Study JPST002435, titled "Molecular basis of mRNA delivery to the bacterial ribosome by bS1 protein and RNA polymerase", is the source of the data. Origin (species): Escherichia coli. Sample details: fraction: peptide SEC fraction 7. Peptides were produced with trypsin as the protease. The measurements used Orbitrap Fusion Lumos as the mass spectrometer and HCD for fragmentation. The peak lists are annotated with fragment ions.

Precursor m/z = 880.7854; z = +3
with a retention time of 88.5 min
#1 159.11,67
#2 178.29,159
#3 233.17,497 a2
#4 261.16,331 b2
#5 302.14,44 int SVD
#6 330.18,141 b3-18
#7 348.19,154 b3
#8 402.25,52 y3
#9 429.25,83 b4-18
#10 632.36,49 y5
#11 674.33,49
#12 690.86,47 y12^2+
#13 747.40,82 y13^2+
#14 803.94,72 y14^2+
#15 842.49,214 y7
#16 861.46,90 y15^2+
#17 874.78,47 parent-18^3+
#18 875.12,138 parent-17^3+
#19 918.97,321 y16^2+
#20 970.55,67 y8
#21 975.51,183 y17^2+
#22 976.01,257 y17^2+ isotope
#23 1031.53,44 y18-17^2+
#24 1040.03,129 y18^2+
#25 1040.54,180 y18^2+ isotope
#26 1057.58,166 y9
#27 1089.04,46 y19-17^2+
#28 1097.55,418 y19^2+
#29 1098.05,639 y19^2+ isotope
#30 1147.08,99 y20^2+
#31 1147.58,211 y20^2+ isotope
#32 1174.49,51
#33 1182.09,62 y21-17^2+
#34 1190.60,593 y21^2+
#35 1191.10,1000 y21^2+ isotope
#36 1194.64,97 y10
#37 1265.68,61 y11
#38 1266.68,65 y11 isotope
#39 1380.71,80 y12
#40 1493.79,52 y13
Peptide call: FLSVDEIDDIIDAHSQPIMVLNR [99%]
Modified residues: none; Molecular formula: C116H186N30O38S; Error: +3.0 ppm; Matched intensity: 95%; Protein's organism: Escherichia coli; Order not shown by the fragments: F1-L2, P17-I18, M19-V20, L21-R23